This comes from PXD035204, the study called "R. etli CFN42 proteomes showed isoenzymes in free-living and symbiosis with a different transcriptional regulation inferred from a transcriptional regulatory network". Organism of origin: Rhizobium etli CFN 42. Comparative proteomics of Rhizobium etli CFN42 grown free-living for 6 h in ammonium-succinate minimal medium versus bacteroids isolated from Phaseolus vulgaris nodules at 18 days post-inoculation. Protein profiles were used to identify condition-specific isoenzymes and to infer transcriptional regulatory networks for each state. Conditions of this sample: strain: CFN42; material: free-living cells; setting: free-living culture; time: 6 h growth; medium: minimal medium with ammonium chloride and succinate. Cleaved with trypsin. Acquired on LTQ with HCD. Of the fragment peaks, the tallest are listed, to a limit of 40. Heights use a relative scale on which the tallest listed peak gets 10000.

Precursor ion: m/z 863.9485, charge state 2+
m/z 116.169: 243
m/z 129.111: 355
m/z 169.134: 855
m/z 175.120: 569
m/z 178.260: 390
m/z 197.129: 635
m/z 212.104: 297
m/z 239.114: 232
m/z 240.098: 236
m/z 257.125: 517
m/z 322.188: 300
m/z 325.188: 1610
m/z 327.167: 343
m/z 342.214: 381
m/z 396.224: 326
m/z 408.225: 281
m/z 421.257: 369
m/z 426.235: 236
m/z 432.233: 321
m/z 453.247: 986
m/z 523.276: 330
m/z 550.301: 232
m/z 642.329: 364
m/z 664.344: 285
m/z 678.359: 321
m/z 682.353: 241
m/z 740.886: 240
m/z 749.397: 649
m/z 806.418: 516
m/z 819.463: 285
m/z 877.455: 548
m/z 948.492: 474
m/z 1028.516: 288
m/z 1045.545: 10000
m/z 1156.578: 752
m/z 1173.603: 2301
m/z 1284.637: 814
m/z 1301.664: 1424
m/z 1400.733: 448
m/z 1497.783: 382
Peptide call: ASAPVQQPAAQQEVFR [high]
Elemental formula: C75H119N23O24
Theoretical neutral mass: 1725.8798 Da
Mass error: +1.5 ppm
Backbone bonds with an ion: 13 of 15
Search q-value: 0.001
From protein: Cell division protein FtsZ (ftsZ, Q2K6C8)
Protein's organism: Rhizobium etli
Ion assignments:
y1 +R 175.120
y2 +F 322.188
y3 +V 421.257
y4 +E 550.301
y5 +Q 678.359
y6 +Q 806.418
y7 +A 877.455
y8 +A 948.492
y9 +P 1045.545
y9++ 523.276
y10 +Q 1173.603
y11 +Q 1301.664
y12 +V 1400.733
y13 +P 1497.783
y13++ 749.397
b4 327.167
b5 +V 426.235
b7 +QQ 682.353
y9-NH3 1028.516
y10-NH3 1156.578
y11-NH3 1284.637
y11-H2O++ 642.329
y13-NH3++ 740.886
b3-H2O 212.104
b5-H2O 408.225
b7-H2O 664.344
int(PV-CO) 169.134
int(PV) 197.129
int(QQ) 257.125
int(PVQ) 325.188
int(APVQ) 396.224
int(PVQQ) 453.247